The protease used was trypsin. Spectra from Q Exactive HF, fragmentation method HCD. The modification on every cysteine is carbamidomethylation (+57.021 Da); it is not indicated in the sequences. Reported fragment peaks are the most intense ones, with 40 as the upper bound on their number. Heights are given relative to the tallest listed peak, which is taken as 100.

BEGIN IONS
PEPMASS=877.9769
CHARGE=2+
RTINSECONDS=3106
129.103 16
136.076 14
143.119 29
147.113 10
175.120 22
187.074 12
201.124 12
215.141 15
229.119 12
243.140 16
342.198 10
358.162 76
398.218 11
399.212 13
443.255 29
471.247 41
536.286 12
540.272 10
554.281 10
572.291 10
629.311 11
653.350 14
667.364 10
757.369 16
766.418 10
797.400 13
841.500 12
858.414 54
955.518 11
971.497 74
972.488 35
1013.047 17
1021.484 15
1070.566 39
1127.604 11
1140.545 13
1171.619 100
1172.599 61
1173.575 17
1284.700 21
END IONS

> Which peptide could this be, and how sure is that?
LEDLITVITQTESHR - 99%

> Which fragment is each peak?
1171.62 -> y10 | 358.16 -> b3 | 971.50 -> y8 | 858.41 -> y7 | 471.25 -> b4 | 1070.57 -> y9 | 443.26 -> a4 | 175.12 -> y1 | 1284.70 -> y11 | 757.37 -> y6 | 215.14 -> a2 | 399.21 -> y3 | 201.12 -> internal TV | 229.12 -> internal DL | 629.31 -> y5 | 667.36 -> b6-18

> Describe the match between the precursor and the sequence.
m/z calculated: 877.9678. Resulting error: +10.4 ppm.

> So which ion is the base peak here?
Peak m/z 1171.619 -> y10: the last 10 residues (TVITQTESHR), charge 1+.